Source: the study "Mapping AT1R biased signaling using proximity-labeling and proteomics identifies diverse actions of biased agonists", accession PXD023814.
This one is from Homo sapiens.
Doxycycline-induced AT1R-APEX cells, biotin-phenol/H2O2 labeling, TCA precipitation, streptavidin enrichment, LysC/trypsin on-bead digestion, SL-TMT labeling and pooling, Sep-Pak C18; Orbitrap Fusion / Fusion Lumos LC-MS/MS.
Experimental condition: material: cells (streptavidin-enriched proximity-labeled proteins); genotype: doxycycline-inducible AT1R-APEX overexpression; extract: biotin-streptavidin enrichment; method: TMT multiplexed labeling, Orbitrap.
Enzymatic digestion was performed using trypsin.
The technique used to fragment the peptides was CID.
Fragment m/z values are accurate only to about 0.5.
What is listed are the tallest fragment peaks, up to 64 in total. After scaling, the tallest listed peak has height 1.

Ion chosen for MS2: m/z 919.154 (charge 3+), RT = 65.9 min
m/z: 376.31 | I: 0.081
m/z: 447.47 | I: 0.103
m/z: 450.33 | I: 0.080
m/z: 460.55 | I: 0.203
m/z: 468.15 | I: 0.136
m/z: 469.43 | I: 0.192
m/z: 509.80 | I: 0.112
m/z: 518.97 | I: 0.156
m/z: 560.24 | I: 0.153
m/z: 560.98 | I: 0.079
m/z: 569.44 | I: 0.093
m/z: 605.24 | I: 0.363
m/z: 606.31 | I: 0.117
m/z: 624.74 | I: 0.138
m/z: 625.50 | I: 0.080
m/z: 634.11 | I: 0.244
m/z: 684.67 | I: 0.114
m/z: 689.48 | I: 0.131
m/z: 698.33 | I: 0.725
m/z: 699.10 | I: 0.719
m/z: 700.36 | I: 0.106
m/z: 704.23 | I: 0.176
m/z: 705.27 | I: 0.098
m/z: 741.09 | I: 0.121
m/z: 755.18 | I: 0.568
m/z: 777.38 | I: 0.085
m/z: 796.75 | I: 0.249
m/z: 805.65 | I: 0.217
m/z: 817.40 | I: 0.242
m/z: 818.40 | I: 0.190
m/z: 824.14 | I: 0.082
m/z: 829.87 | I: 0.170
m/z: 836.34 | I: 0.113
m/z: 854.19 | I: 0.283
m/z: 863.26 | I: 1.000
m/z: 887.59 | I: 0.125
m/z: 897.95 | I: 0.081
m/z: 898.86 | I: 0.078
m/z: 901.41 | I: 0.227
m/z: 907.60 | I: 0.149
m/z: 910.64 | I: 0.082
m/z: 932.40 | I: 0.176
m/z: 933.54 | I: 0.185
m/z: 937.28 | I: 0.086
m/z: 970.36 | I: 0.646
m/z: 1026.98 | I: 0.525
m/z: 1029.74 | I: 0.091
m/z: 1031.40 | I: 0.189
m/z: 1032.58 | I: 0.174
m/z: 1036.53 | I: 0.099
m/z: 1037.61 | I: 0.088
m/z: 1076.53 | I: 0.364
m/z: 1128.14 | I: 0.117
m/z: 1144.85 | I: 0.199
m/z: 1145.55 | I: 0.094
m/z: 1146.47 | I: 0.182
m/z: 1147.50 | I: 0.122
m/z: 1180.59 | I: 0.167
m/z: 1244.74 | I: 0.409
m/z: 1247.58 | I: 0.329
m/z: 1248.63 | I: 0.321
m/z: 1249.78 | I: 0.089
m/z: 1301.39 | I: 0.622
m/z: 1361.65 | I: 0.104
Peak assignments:
- 468.15: y4
- 605.24: y5 +H
- 704.23: y6 +V
- 817.40: y7 +L
- 932.40: y8 +D
- 1031.40: y9 +V
- 1146.47: y10 +D
- 1247.58: y11 +T
- 836.34: b5
- 469.43: b6++ +T
- 1036.53: b7 +V
- 518.97: b7++
- 569.44: b8++ +T
- 698.33: b10++ +EE
- 755.18: b11++ +I
- 863.26: b13++ +TD
- 970.36: b15++ +VD
- 1026.98: b16++ +L
- 1076.53: b17++ +V
- 1144.85: b18++ +H
- 450.33: y4-H2O
- 624.74: y11++ or b9-H2O++
- 606.31: y5 M+1
- 705.27: y6 M+1
- 1147.50: y10 M+1
- 1248.63: y11 M+1
Candidates, best first: {"[TMT6plex]-LQVEHTVTEEITDVDLVHAQIH": "99%"}
Modifications: a TMT 6/10/11-plex tag on the N-terminus
Monoisotopic mass: 2754.4391 Da
Share of listed intensity explained: 53%
Bond coverage: 13 of 21
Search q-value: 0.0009
Taxon: Homo sapiens
Termini: one end was not made by the enzyme
Residues whose order the peaks leave open: L1-H5, A19-H22